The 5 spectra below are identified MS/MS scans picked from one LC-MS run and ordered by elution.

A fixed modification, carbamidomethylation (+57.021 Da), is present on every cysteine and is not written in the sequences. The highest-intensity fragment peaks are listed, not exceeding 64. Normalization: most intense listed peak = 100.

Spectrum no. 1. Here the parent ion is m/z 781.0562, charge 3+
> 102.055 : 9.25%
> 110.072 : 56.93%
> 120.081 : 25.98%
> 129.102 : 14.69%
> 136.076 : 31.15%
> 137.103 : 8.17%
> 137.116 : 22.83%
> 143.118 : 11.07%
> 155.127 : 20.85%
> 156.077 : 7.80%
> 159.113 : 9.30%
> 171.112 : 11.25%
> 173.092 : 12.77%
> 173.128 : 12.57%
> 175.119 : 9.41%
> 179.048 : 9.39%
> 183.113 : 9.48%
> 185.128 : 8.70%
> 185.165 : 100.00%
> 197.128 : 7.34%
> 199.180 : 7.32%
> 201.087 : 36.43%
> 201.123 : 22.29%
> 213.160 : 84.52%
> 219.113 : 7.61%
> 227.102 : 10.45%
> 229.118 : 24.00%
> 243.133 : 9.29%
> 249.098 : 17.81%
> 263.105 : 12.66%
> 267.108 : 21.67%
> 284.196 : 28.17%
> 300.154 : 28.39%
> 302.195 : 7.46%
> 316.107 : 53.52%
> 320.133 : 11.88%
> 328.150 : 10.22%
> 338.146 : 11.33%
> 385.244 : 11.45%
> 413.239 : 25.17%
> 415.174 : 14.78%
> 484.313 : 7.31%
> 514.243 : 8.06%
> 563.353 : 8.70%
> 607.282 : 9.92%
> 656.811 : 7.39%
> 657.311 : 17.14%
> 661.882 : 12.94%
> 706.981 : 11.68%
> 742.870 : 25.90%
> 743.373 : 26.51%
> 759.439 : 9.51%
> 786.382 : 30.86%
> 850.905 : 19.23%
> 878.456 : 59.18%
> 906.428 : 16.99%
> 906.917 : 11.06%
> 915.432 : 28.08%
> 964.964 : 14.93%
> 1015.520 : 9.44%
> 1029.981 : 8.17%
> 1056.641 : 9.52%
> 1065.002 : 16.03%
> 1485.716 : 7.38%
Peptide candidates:
  LVAEVEESPETAAHPGPIVVHC (99%)
Explained peaks: 185.17 a2; 213.16 b2; 878.46 y8; 110.07 immonium H; 316.11 y2; 201.09 internal AE; 786.38 y15^2; 300.15 internal VAE; 284.20 b3; 915.43 y17^2; 743.37 y14^2 isotope; 742.87 y14^2; 413.24 b4; 229.12 internal EV; 201.12 internal EV-CO; 850.91 y16^2; 906.43 y17-H2O^2; 1065.00 y20^2; 964.96 y18^2; 415.17 y3; 173.09 internal TA; 385.24 a4; 171.11 internal VA; 143.12 internal VA-CO; 227.10 internal PE; 328.15 internal PET; 607.28 internal PETAAH; 1015.52 y9; 179.05 y1; 102.06 immonium E; 563.35 internal PGPIVV; 514.24 y4

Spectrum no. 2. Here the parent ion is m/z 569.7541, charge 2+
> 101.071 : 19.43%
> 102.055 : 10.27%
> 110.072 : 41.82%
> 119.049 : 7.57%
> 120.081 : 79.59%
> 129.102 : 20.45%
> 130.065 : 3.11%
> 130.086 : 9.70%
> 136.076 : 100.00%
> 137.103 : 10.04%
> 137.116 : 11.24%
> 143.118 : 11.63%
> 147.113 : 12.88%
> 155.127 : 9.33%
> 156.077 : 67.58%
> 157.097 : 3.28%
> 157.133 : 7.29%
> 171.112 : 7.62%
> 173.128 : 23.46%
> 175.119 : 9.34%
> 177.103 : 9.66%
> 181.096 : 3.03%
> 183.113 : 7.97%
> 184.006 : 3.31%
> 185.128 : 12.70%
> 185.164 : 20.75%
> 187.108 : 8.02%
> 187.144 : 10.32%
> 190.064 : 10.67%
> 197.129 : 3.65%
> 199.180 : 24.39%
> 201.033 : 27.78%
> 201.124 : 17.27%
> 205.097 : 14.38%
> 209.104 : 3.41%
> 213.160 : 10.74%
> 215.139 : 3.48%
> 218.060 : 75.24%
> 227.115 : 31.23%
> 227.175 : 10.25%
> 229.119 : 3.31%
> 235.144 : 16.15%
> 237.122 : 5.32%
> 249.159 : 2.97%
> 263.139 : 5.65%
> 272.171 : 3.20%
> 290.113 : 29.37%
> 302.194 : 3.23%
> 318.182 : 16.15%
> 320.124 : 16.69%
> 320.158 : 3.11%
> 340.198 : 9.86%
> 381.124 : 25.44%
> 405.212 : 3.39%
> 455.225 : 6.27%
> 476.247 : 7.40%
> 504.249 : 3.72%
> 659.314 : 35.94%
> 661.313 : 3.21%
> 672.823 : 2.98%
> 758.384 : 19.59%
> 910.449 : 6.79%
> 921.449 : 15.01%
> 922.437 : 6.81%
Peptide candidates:
  GCYVGFDLAH (99%)
Explained peaks: 136.08 immonium Y; 120.08 immonium F; 218.06 b2; 156.08 y1; 110.07 immonium H; 659.31 y6; 227.12 y2; 381.12 b3; 129.10 internal VG-CO; 758.38 y7; 201.12 internal DL-CO; 320.12 internal GFD; 235.14 internal YV-CO; 921.45 y8; 205.10 internal GF; 185.13 internal LA; 190.06 a2; 340.20 y3; 177.10 internal GF-CO; 157.13 internal LA-CO; 455.23 y4; 263.14 internal YV; 209.10 y2-H2O; 229.12 internal DL; 157.10 internal VG; 320.16 internal YVG

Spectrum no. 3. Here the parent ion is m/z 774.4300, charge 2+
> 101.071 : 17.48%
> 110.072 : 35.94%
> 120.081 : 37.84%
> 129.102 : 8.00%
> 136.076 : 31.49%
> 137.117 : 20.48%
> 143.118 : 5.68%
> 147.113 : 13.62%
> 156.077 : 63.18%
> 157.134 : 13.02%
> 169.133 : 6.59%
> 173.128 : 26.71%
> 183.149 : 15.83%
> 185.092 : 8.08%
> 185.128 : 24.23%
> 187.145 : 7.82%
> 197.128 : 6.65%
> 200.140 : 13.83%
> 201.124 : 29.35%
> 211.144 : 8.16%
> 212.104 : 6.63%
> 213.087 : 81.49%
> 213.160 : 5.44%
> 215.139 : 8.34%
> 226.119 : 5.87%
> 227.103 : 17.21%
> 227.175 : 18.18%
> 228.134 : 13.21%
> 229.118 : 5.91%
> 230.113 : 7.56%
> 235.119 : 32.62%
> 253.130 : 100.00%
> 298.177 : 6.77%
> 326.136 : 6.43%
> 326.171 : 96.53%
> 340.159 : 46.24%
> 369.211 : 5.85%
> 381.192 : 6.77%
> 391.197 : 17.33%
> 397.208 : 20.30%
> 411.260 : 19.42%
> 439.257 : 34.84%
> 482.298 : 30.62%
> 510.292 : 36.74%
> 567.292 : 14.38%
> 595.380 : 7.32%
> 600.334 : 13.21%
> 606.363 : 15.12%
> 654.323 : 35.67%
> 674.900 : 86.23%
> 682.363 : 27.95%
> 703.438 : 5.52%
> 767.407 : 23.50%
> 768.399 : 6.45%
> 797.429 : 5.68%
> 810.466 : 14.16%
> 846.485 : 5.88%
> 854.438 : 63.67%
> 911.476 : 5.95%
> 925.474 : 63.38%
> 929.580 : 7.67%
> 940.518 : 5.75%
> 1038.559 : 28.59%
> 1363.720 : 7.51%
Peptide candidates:
  LAPDLLASISNISPH (99%)
Explained peaks: 253.13 y2; 326.17 internal PDL; 213.09 internal PD; 854.44 y8; 925.47 y9; 156.08 y1; 340.16 y3; 510.29 b5; 110.07 immonium H; 654.32 y6; 439.26 internal PDLL; 235.12 y2-H2O; 482.30 a5; 201.12 internal SI; 1038.56 y10; 682.36 y13^2; 173.13 internal SI-CO; 185.13 b2; 767.41 y7; 397.21 b4; 227.18 internal LL; 567.29 y5; 200.14 internal NI-CO; 228.13 internal NI; 157.13 a2; 185.09 internal SP; 1363.72 y13; 298.18 internal ISP; 229.12 internal DL; 369.21 a4

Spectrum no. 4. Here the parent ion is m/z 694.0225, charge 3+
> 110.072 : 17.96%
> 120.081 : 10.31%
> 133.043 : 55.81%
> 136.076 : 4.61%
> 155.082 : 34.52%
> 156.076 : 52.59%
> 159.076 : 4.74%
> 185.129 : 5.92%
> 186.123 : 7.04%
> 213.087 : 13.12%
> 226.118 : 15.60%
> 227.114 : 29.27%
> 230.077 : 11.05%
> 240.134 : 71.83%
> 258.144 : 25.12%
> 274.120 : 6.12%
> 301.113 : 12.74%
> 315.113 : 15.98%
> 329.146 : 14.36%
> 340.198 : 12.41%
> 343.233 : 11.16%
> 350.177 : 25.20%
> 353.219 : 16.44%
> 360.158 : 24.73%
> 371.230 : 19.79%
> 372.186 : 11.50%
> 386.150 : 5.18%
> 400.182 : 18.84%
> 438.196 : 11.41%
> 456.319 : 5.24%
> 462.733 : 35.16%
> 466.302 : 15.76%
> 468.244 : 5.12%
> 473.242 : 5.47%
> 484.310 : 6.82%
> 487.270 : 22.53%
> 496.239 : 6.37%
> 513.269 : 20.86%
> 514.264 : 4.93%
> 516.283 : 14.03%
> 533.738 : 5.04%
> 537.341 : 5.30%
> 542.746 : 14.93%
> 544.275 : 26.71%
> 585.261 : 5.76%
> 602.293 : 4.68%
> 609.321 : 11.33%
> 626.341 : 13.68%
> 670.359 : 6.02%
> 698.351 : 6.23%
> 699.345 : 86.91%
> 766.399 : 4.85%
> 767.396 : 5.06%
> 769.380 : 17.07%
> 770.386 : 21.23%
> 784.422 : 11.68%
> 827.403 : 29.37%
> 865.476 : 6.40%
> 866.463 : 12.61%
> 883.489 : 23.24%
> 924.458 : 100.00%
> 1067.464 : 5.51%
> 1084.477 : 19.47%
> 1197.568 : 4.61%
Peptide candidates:
  GTVLLADNVICPGAPDFLAH (99%)
Explained peaks: 924.46 y9; 699.35 y6; 240.13 b3-H2O; 133.04 immonium C(cam); 156.08 y1; 462.73 y9^2; 155.08 internal PG; 827.40 y8; 227.11 y2; 544.28 internal PDFLA; 350.18 y6^2; 258.14 b3; 360.16 internal PDF; 883.49 b9; 487.27 y4; 770.39 y7; 371.23 b4; 1084.48 y10; 400.18 internal ADNV; 110.07 immonium H; 353.22 b4-H2O; 315.11 internal CPG; 466.30 b5-H2O; 226.12 internal PGA; 542.75 y10^2; 329.15 internal DNV; 213.09 internal PD; 301.11 internal ADN; 866.46 b9-NH3; 340.20 y3; 784.42 b8; 438.20 internal PGAPD; 343.23 a4; 230.08 internal DN; 120.08 immonium F; 484.31 b5; 865.48 b9-H2O; 274.12 internal IC; 185.13 internal LA; 473.24 internal PDFL; 537.34 b6-H2O; 456.32 a5; 386.15 internal CPGA; 767.40 b8-NH3; 533.74 y10-H2O^2; 159.08 b2; 602.29 y5; 1197.57 y11

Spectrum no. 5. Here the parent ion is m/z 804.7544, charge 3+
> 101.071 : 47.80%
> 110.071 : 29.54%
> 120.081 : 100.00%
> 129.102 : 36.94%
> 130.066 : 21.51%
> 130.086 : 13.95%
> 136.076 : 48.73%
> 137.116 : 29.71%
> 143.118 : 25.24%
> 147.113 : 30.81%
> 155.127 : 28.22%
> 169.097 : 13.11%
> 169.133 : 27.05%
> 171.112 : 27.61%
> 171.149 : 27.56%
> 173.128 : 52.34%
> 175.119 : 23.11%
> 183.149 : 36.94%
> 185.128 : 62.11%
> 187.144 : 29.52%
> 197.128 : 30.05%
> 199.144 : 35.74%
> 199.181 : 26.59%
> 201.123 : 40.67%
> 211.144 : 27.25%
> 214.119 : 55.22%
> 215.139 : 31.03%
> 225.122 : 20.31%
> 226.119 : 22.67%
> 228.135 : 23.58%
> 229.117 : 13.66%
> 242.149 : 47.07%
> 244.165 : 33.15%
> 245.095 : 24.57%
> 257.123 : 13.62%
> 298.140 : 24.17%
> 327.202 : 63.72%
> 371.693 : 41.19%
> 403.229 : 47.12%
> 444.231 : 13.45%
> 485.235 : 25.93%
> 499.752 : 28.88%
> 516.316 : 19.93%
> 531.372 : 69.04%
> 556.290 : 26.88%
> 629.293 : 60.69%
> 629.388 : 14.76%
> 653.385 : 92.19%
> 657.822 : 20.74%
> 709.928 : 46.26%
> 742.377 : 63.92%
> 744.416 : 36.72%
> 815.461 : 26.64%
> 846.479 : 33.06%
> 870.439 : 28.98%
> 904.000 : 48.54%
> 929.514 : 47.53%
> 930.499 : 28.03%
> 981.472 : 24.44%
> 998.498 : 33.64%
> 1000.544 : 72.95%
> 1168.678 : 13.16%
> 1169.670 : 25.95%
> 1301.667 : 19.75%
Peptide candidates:
  M(+15.99)PPSTVLQQIDSVANADIINAAK (99%)
Explained peaks: 1000.54 y10; 742.38 b7; 629.29 b6; 101.07 immonium Q; 929.51 y9; 403.23 y4; 201.12 y2-NH3; 129.10 y1-H2O; 744.42 y7; 998.50 b9; 147.11 y1; 870.44 b8; 815.46 y8; 485.24 internal QQID; 245.10 b2; 981.47 b9-NH3; 516.32 y5; 1301.67 y13; 629.39 y6; 130.09 y1-NH3; 257.12 internal ANA

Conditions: The origin of the sample is Homo sapiens. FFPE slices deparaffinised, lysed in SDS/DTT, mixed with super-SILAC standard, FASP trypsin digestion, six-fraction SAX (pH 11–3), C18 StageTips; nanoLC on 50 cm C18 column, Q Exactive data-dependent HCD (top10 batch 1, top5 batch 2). Ions fragmented via HCD.